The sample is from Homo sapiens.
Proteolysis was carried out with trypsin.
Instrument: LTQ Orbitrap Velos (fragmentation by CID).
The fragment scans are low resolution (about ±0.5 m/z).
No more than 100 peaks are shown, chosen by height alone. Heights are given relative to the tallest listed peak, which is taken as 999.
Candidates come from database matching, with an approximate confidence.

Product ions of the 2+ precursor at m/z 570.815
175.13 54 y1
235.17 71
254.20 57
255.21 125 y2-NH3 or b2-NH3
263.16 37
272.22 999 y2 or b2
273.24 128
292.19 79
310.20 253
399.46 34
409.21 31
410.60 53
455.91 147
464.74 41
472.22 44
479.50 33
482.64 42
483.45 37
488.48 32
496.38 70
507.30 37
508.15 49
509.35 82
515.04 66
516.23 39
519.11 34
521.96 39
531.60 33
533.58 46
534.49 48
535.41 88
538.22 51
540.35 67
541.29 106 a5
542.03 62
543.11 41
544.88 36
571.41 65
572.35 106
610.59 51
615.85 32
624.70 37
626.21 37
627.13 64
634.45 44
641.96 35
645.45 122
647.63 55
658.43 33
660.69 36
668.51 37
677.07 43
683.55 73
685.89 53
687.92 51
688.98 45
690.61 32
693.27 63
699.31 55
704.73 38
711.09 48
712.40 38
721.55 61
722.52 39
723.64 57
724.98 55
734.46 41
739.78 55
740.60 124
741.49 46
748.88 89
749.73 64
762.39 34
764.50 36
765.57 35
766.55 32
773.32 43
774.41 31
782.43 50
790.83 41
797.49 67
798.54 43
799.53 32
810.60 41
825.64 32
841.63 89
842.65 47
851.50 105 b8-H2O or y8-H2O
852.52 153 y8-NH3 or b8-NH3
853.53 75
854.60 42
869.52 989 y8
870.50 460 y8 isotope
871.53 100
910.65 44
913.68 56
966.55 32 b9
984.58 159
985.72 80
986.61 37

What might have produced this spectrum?
DRSPIRGSPR
Estimated probability: 95%